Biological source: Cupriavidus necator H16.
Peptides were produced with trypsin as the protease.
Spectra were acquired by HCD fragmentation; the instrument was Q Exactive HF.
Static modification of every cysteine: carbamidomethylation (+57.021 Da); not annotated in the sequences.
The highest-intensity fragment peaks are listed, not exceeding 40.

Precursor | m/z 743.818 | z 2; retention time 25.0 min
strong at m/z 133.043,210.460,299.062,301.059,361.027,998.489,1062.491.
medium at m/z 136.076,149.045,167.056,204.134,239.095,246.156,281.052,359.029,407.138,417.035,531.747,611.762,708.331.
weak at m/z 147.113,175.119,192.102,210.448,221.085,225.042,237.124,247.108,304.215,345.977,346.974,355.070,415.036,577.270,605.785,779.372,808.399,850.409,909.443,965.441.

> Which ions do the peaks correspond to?
175.12 y1 +R, 246.16 y2 +A, 708.33 y6, 779.37 y7 +A, 850.41 y8 +A, 965.44 y9 +D, 1062.49 y10 +P, 531.75 y10^2+, 611.76 y11^2+ +C, 998.49 y10-CH4SO, 247.11 b2-H2O, 407.14 b3-H2O, 237.12 a2, 133.04 immonium C(cam), 136.08 immonium Y

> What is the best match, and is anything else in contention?
YTCPDAATM[Oxidation]VDAR
Certainty: 99%

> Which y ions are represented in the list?
y1, y2, y6, y7, y8, y9, y10 and y11.

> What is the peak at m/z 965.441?
The peak at m/z 965.441 belongs to y9, i.e. the last 9 residues (DAATMVDAR), charge 1+.

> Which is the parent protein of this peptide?
Leucine--tRNA ligase (leuS, Q0K707), residues 991 to 1003.

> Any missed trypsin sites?
The peptide contains none.